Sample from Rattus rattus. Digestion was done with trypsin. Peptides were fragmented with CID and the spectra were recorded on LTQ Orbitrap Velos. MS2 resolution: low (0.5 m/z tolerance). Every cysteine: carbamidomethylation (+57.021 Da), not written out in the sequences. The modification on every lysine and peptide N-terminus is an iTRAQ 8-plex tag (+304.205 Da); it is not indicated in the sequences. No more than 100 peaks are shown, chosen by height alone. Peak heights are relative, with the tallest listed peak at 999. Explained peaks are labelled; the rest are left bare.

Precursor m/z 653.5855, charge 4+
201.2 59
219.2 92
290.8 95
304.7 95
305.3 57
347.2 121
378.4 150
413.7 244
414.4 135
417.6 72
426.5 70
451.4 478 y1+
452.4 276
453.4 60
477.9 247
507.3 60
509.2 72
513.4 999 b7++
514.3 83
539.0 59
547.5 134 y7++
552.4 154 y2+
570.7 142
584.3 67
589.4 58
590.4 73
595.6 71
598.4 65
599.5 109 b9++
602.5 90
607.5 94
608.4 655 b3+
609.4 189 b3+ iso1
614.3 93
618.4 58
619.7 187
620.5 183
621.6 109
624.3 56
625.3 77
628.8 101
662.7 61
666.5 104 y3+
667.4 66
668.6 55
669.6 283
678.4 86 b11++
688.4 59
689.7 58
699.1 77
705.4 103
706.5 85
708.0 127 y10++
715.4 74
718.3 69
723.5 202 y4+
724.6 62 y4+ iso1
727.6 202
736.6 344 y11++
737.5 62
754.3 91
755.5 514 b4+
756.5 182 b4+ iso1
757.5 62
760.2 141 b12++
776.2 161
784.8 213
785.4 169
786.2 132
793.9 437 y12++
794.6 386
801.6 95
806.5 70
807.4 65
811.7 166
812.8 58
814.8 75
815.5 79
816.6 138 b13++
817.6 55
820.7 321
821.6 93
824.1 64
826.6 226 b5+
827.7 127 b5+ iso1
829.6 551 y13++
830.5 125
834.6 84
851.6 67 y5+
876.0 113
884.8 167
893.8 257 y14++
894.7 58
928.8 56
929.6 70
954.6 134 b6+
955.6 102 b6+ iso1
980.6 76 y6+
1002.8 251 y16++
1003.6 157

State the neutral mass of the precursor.
First m/z − 1.00728, then × 4: 2610.313 Da.

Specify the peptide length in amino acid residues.
It contains 19 residues.

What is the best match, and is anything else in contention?
M[Oxidation]GVFAQADGSAYIEQGNTK
Probability correct: 99%
Other possibilities: none

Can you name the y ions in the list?
y1, y2, y3, y4, y5, y6, y7, y10, y11, y12, y13, y14 and y16.